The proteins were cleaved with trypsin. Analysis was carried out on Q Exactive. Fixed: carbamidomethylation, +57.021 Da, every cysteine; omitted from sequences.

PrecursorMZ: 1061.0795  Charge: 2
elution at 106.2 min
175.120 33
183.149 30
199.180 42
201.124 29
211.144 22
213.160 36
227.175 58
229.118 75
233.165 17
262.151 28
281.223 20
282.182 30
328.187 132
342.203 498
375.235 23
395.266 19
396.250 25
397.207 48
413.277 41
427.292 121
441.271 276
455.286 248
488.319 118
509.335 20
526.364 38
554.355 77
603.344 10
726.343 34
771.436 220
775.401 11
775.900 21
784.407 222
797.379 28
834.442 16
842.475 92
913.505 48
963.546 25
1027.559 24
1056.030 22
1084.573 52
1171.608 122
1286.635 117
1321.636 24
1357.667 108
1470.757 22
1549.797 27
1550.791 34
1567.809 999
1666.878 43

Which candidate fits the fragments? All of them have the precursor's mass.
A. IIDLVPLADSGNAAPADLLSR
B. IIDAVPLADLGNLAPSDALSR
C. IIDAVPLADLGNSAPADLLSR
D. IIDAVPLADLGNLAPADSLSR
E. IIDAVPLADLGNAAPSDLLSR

A
For the b and y ions, the match counts are 21 for A, 5 for B, 9 for C, 5 for D and 7 for E.

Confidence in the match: almost certain
Fragment annotation:
175.120 y1
183.149 int. PL-CO
199.180 a2
201.124 int. LS
211.144 int. PL
213.160 int. LV
227.175 b2
229.118 int. ID
262.151 y2
282.182 int. PLA
328.187 int. DLV
342.203 b3
375.235 y3
397.207 int. PLAD
427.292 a4
441.271 int. IDLV
455.286 b4
488.319 y4
526.364 a5
554.355 b5
603.344 y5
771.436 y7
775.401 y16-H2O++
775.900 y16-NH3++
784.407 y16++
842.475 y8
913.505 y9
1027.559 y10
1084.573 y11
1171.608 y12
1286.635 y13
1357.667 y14
1470.757 y15
1549.797 y16-H2O
1550.791 y16-NH3
1567.809 y16
1666.878 y17